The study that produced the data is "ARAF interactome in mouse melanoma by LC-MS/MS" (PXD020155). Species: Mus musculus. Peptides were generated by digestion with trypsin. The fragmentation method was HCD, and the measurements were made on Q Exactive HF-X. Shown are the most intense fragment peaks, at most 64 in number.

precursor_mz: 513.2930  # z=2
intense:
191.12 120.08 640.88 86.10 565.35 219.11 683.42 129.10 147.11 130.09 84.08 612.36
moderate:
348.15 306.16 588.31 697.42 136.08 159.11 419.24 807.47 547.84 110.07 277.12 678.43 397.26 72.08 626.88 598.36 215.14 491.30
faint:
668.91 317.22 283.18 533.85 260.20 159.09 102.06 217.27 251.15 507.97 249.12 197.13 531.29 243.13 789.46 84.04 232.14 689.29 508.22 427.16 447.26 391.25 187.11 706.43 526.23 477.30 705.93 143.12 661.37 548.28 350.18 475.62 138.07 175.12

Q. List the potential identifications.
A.
- AFEIPAHIK	0.99

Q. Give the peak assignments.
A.
y1	147.11
y2	260.20
y3	397.26
y5	565.35
y5++	283.18
y6	678.43
y7	807.47
b2	219.11
b3	348.15
y1-H2O	129.10
y1-NH3	130.09
y7-H2O	789.46
a2	191.12
EI-CO internal	215.14
EI internal	243.13
FE-CO internal	249.12
HI internal	251.15
FE internal	277.12
PAH internal	306.16
IPAH internal	419.24
imm. E-H2O	84.04
imm. K-NH3	84.08
imm. L/I	86.10
imm. E	102.06
imm. H	110.07
imm. F	120.08

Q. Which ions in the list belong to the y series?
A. y1, y2, y3, y5, y6 and y7.

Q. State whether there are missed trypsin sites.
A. Missed sites: 0.

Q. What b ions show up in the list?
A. b2 and b3.